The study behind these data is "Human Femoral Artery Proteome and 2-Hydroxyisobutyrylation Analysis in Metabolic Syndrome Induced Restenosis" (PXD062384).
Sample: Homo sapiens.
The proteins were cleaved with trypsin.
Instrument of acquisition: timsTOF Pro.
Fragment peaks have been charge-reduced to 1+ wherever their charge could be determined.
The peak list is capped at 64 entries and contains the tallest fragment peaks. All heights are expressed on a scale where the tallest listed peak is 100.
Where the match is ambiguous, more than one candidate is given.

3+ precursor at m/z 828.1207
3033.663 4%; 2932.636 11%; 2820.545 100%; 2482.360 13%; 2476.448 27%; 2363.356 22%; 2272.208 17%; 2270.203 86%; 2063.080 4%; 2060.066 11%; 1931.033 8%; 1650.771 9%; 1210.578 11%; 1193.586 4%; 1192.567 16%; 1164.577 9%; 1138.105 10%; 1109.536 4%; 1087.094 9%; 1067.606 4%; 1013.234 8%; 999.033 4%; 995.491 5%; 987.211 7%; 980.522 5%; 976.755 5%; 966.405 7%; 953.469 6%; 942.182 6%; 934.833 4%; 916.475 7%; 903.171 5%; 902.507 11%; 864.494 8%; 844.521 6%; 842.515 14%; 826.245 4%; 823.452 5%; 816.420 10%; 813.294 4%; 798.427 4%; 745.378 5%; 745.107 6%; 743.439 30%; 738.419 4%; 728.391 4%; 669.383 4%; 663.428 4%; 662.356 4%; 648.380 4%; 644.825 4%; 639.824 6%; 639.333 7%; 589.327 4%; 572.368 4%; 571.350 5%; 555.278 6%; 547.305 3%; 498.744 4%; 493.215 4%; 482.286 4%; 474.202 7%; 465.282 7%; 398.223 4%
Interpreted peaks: 662.356: y10-H2O++, 1067.606: y8, 1087.094: y17++, 1931.033: y15, 2060.066: y16, 2270.203: y18, 2482.360: precursor
ID: VIPLEYLEAIHHLHEEWLIK 0.90
Modified residues: none
Molecular formula: C119H180N28O30
Calculated monoisotopic mass: 2481.3420 Da
Error: -0.7 ppm
Matched intensity: 21%
Cleavages seen: 5 of 19
Source protein: Thymidine kinase 2, mitochondrial (TK2, O00142)
Location: 203-222
Residues the ladder does not order: V1-I2, Y6-H12, L13-K20